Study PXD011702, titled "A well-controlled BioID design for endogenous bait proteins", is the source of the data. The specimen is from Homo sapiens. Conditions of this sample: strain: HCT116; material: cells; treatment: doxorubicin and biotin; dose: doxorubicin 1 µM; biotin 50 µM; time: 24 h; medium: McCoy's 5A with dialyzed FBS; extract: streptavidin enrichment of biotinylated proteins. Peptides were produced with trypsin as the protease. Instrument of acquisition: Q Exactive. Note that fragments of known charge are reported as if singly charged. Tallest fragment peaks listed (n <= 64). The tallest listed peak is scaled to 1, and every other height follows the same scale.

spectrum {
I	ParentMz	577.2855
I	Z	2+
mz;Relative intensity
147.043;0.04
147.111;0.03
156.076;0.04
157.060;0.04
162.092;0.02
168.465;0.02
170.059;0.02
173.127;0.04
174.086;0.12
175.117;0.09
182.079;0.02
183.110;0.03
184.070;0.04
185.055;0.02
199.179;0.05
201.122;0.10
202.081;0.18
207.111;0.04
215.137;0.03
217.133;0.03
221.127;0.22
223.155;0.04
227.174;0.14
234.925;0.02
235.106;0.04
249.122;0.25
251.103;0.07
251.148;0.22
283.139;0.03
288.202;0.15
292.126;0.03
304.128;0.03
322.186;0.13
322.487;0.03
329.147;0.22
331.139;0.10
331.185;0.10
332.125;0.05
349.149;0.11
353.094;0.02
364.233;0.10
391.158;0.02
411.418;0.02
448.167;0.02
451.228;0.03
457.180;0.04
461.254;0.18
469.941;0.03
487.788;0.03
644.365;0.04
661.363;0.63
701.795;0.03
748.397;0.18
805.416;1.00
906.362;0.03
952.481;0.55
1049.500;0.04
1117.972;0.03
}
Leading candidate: NSFGSPLEFR - 99%
Mods: none | Formula: C52H76N14O16 | Intensity explained: 57% | Cleavages seen: 7 of 9 | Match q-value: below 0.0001 | Protein's organism: Homo sapiens
Ion assignments:
a2: 174.09
y1: 175.12
b2-H2O: 184.07
b2-NH3: 185.06
b2: 202.08
internal SF-CO: 207.11
internal SF: 235.11
internal SFG: 292.13
y2: 322.19
b3-H2O: 331.14
y5²⁺: 331.19
b3-NH3: 332.13
b3: 349.15
y3: 451.23
y5: 661.36
y6: 748.40
y7: 805.42
y8: 952.48